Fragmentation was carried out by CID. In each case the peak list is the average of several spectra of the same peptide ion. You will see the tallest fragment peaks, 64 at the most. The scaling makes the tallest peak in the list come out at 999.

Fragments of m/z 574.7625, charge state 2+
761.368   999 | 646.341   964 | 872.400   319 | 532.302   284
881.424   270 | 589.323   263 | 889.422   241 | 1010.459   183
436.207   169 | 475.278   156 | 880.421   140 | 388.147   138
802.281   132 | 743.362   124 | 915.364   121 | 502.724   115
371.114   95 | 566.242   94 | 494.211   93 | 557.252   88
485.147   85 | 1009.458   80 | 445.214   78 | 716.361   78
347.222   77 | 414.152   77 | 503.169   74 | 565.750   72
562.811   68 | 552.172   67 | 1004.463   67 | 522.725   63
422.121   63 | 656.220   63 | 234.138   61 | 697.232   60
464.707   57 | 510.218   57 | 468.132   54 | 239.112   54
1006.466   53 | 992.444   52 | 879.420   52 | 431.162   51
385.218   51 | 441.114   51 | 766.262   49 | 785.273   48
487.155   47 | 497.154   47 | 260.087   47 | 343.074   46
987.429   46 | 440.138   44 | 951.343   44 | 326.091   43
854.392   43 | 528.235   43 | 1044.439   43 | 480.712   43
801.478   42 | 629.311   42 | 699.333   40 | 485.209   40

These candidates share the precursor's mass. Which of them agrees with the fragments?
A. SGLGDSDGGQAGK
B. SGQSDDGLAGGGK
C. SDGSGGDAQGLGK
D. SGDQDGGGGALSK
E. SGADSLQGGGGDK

D (SGDQDGGGGALSK).

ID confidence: high
Marked peaks: y2 (234.14), y3 (347.22), y5 (475.28), y6 (532.30), y7 (589.32), y8 (646.34), y9 (761.37), y10 (889.42), y10++ (445.21), y11 (1004.46), y11++ (502.72), b3 (260.09), b4 (388.15), b5 (503.17), b10 (802.28), b11 (915.36), y8-NH3 (629.31), y9-H2O (743.36), y10-NH3 (872.40), y10-H2O++ (436.21), y11-NH3 (987.43), y11-NH3++ (494.21), y12-NH3 (1044.44), y12-NH3++ (522.73), b4-NH3 (371.11), b5-H2O (485.15), b8-H2O (656.22), b10-NH3 (785.27), parent-H2O++ (565.75), parent-NH3++ (566.24)